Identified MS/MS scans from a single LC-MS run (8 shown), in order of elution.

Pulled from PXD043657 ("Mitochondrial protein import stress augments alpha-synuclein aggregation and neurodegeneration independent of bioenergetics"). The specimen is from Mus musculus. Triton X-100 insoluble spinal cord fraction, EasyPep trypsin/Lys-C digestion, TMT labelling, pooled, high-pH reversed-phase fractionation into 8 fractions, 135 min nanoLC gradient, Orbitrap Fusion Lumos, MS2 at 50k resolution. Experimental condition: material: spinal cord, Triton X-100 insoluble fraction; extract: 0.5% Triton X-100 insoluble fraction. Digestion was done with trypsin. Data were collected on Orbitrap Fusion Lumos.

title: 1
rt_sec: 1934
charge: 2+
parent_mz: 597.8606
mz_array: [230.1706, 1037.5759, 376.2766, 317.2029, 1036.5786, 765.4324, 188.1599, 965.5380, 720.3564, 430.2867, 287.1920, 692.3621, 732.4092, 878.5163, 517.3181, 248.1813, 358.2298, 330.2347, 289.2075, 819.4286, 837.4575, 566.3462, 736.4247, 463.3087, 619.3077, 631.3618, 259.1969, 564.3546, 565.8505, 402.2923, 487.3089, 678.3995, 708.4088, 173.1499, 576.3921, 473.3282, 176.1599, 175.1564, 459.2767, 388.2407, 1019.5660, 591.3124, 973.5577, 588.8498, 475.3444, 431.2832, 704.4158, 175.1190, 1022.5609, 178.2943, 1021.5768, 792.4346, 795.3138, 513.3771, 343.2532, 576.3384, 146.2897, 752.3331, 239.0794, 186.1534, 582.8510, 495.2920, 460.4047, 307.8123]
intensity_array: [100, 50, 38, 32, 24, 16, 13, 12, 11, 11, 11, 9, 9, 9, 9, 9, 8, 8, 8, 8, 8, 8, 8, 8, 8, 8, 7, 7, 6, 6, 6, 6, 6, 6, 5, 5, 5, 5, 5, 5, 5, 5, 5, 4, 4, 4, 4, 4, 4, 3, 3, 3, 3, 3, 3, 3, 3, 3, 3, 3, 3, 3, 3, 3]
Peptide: [TMT6plex]-SISNTSK[TMT6plex]
Probability correct: 99%
Share of listed intensity explained: 45% | Taxon: Mus musculus | Residues the ladder does not order: none
Peak labels:
230.1706 intact tag
376.2766 y1
317.2029 b1
765.4324 y5
430.2867 b2
732.4092 b5
878.5163 y6
517.3181 b3
289.2075 a1
463.3087 y2
631.3618 b4
564.3546 y3
402.2923 a2
678.3995 y4
588.8498 parent-H2O++
704.4158 a5

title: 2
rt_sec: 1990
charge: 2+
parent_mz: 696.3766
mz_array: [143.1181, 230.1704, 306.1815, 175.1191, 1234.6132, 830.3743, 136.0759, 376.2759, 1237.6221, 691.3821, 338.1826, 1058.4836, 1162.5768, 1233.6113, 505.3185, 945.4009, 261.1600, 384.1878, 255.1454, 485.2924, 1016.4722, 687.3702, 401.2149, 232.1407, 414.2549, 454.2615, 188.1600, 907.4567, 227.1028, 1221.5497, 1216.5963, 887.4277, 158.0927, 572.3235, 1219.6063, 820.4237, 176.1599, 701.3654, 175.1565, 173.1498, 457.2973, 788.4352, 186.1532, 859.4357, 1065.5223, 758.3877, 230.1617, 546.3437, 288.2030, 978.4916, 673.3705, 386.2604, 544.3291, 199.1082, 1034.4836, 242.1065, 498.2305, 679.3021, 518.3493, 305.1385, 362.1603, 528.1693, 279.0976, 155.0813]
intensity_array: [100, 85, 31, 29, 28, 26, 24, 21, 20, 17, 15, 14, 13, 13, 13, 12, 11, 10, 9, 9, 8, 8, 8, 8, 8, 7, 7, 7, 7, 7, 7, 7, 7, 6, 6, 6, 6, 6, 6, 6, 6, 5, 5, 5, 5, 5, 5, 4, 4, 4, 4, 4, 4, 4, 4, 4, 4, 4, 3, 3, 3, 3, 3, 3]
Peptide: [TMT6plex]-PSASEGEEK[TMT6plex]
Probability correct: 90%
Share of listed intensity explained: 32% | Residues the ladder does not order: none
Peak labels:
230.1704 intact tag
376.2759 y1
691.3821 y4
505.3185 y2
485.2924 b3
1016.4722 b8
687.3702 parent-H2O++
414.2549 b2
907.4567 y6
887.4277 b7
572.3235 b4
820.4237 y5
701.3654 b5
457.2973 a3
859.4357 a7
1065.5223 y8
758.3877 b6
978.4916 y7
673.3705 y4-H2O
386.2604 a2
544.3291 a4

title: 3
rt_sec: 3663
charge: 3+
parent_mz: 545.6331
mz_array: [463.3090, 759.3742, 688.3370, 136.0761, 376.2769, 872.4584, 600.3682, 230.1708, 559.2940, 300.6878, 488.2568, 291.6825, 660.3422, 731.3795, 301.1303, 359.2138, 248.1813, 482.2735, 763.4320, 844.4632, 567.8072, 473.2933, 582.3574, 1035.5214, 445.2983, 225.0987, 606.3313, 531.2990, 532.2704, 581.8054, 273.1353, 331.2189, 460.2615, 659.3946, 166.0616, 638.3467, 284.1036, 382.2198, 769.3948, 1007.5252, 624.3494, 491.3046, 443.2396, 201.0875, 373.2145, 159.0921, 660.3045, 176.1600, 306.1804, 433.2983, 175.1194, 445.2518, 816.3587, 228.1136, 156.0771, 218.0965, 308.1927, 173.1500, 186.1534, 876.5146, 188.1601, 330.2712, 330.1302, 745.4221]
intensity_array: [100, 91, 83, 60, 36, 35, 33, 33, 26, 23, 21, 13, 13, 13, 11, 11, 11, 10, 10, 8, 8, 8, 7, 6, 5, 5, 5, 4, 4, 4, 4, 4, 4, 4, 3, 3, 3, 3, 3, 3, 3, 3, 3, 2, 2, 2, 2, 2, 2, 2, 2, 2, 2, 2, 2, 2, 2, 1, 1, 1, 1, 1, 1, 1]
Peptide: [TMT6plex]-EEAEALYHSK[TMT6plex]
Probability correct: 99%
Share of listed intensity explained: 87% | Taxon: Homo sapiens | Residues the ladder does not order: none
Peak labels:
463.3090 y2
759.3742 b5
688.3370 b4
136.0761 imm Y
376.2769 y1
872.4584 b6
600.3682 y3
230.1708 intact tag
559.2940 b3
300.6878 y3++
488.2568 b2
291.6825 y3-H2O++
660.3422 a4
731.3795 a5
301.1303 YH internal
359.2138 b1
763.4320 y4
844.4632 a6
582.3574 y3-H2O
1035.5214 b7
445.2983 y2-H2O
225.0987 HS internal
531.2990 a3
273.1353 YH-CO internal
331.2189 a1
460.2615 a2
382.2198 y4++
1007.5252 a7
201.0875 EA internal
373.2145 y4-H2O++
876.5146 y5
330.1302 EAE internal
745.4221 y4-H2O

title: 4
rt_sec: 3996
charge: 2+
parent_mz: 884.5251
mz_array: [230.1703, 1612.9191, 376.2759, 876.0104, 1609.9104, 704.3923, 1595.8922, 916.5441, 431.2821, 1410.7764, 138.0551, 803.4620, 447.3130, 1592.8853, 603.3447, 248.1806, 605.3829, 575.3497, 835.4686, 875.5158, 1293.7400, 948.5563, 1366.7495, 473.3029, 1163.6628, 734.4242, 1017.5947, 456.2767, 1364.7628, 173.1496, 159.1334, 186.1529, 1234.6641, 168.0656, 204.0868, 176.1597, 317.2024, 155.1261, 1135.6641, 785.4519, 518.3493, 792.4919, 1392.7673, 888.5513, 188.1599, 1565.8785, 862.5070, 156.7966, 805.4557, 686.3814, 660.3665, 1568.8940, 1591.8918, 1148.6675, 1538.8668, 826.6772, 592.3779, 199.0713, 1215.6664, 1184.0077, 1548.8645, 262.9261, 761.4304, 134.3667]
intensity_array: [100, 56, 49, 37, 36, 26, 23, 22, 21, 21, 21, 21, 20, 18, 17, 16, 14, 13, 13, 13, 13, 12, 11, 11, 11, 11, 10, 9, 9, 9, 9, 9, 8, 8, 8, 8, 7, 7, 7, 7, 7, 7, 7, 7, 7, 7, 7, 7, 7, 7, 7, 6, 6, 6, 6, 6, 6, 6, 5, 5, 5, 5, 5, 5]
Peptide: [TMT6plex]-SRFTVLTESAAK[TMT6plex]
Probability correct: 99%
Share of listed intensity explained: 49% | Taxon: Mus musculus | Residues the ladder does not order: T4-V5
Peak labels:
230.1703 intact tag
376.2759 y1
876.0104 parent-NH3++
704.3923 b4-NH3
916.5441 b6-NH3
803.4620 b5-NH3
447.3130 y2
603.3447 b3-NH3
605.3829 y4
835.4686 y6
875.5158 parent-H2O++
948.5563 y7
473.3029 b2
1163.6628 b8
734.4242 y5
1017.5947 b7-NH3
456.2767 b2-NH3
317.2024 b1
1135.6641 a8
518.3493 y3
1392.7673 b11
1148.6675 y9
592.3779 a3

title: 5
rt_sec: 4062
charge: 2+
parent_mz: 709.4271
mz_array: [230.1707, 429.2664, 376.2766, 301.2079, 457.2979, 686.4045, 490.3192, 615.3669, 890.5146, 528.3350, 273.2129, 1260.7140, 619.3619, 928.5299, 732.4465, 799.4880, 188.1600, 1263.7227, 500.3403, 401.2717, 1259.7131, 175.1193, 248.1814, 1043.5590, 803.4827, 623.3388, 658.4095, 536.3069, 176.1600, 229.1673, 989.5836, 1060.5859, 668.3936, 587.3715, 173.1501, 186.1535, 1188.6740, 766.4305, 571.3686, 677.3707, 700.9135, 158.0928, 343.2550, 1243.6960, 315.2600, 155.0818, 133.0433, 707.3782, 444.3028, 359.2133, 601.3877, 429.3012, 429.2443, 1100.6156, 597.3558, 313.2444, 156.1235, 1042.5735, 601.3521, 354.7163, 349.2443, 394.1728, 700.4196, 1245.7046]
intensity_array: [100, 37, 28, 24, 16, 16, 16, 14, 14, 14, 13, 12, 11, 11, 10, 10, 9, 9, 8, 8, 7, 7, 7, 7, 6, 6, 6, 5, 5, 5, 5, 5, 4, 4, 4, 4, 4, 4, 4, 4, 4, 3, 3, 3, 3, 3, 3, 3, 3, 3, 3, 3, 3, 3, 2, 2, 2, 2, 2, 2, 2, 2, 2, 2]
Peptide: [TMT6plex]-AQVSALENK[TMT6plex]
Probability correct: 99%
Share of listed intensity explained: 68% | Residues the ladder does not order: none
Peak labels:
230.1707 intact tag
429.2664 b2
376.2766 y1
301.2079 b1
686.4045 b5
490.3192 y2
615.3669 b4
890.5146 y6
528.3350 b3
273.2129 a1
619.3619 y3
928.5299 b7
732.4465 y4
799.4880 b6
500.3403 a3
401.2717 a2
803.4827 y5
658.4095 a5
989.5836 y7
668.3936 b5-H2O
587.3715 a4
700.9135 parent-NH3++
1100.6156 y8-NH3
597.3558 b4-H2O
1042.5735 b8
601.3521 y3-H2O
700.4196 parent-H2O++

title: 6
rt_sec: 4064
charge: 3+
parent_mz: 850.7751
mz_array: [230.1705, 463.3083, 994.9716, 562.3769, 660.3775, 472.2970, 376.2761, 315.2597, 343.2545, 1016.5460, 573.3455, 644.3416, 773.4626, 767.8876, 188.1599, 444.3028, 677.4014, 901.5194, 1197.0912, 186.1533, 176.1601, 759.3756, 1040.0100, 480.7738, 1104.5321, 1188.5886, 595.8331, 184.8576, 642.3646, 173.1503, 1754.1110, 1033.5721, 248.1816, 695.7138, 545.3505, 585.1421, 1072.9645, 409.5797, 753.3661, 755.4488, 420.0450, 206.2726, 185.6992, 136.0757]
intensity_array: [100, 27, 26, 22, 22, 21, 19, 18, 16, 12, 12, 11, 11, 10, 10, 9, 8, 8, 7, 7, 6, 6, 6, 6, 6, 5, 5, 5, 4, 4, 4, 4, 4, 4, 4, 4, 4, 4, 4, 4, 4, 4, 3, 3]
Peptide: [TMT6plex]-LETSLQDRDQGGSQEDVSK[TMT6plex]
Probability correct: 99%
Share of listed intensity explained: 79% | Taxon: Mus musculus | Residues the ladder does not order: R8-D9, Q10-E15
Peak labels:
230.1705 intact tag
463.3083 y2
994.9716 b16++
562.3769 y3
660.3775 b4
472.2970 b2
376.2761 y1
315.2597 a1
343.2545 b1
1016.5460 b7
573.3455 b3
644.3416 b9++
773.4626 b5
767.8876 y12++
444.3028 a2
677.4014 y4
901.5194 b6
759.3756 y12-NH3++
1040.0100 y17++
1104.5321 y18++
642.3646 b4-H2O
545.3505 a3
755.4488 b5-H2O

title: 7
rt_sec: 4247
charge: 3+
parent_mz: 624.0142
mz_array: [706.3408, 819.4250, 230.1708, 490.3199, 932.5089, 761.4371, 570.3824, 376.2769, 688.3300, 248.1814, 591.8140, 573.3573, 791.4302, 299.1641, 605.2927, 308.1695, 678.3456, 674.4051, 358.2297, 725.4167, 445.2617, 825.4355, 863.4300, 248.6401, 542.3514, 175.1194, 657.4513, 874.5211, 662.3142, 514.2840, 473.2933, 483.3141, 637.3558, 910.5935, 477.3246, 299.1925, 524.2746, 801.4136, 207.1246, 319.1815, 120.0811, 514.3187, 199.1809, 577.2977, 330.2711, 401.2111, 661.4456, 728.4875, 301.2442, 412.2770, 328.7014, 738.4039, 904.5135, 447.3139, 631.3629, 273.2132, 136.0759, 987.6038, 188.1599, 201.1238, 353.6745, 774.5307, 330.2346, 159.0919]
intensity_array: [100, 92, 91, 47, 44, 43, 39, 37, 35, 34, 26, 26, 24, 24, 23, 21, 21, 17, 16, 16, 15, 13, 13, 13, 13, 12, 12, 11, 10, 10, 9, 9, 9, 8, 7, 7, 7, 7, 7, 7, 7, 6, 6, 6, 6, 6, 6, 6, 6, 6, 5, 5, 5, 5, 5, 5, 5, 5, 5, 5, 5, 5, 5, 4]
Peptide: [TMT6plex]-QSC[Carbamidomethyl]TILISTM[Oxidation]NK[TMT6plex]
Probability correct: 99%
Share of listed intensity explained: 65% | Taxon: Mus musculus | Residues the ladder does not order: none
Peak labels:
706.3408 b4
819.4250 b5
230.1708 intact tag
490.3199 y2
932.5089 b6
761.4371 y5-CH4SO
376.2769 y1
688.3300 b4-H2O
573.3573 y3-CH4SO
791.4302 a5
605.2927 b3
678.3456 a4
674.4051 y4-CH4SO
358.2297 b1
445.2617 b2
825.4355 y5
874.5211 y6-CH4SO
473.2933 y2-NH3
637.3558 y3
801.4136 b5-H2O
319.1815 y3++
577.2977 a3
738.4039 y4
904.5135 a6
987.6038 y7-CH4SO
201.1238 IS internal
330.2346 a1

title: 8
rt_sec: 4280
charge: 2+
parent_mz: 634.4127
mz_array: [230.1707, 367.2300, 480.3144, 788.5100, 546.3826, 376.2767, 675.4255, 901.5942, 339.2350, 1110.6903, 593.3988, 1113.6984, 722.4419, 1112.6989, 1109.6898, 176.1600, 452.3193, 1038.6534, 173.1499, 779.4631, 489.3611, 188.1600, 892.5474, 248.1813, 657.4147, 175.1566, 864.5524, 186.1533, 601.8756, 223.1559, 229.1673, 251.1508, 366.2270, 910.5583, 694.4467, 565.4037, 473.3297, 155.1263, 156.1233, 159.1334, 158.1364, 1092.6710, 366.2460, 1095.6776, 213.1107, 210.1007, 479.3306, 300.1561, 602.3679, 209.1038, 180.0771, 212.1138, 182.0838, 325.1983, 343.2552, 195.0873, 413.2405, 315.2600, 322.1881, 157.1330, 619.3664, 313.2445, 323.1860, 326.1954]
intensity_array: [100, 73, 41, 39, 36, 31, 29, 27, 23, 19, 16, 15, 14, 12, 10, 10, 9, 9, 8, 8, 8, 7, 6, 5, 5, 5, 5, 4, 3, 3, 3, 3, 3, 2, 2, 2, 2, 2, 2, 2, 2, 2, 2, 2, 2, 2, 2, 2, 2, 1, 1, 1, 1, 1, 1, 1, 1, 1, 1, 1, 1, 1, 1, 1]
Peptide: [TMT6plex]-HIIEGLK[TMT6plex]
Probability correct: 99%
Share of listed intensity explained: 75% | Residues the ladder does not order: none
Peak labels:
230.1707 intact tag
367.2300 b1
480.3144 b2
788.5100 y5
546.3826 y3
376.2767 y1
675.4255 y4
901.5942 y6
339.2350 a1
593.3988 b3
722.4419 b4
452.3193 a2
779.4631 b5
489.3611 y2
892.5474 b6
657.4147 y4-H2O
864.5524 a6
694.4467 a4
565.4037 a3
300.1561 IEG internal
413.2405 IIEG internal